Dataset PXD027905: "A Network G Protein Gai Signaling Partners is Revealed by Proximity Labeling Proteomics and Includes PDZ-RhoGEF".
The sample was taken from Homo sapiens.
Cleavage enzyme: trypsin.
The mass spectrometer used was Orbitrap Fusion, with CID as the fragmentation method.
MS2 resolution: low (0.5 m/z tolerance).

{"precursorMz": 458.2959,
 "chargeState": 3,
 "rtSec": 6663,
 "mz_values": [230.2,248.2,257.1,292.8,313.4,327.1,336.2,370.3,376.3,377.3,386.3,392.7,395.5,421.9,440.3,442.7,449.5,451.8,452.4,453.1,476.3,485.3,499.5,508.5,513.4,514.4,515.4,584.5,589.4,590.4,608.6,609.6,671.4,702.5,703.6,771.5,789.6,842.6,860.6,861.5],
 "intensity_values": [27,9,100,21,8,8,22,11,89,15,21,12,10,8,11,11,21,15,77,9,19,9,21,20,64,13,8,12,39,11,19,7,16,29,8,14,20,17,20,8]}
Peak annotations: y1 (376.3), y2 (513.4), y2²⁺ (257.1), y3 (584.5), y3²⁺ (292.8), y4 (671.4), y4²⁺ (336.2), y5²⁺ (392.7), y6²⁺ (449.5), b2 (476.3), b3 (589.4), b4 (702.5), b5 (789.6), b5²⁺ (395.5), b6 (860.6), b7²⁺ (499.5), b5-H2O (771.5), b5-H2O²⁺ (386.3), b6-H2O (842.6), b6-H2O²⁺ (421.9), precursor-H2O³⁺ (452.4), y2 isotope (514.4), b3 isotope (590.4), b4 isotope (703.6), b6 isotope (861.5)
Peptide: (tmt)-FVILSAHK(tmt) [confident]
Explained intensity: 79%; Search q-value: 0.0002; Measured neutral mass: 1371.866 Da; Residues the ladder does not order: F1-V2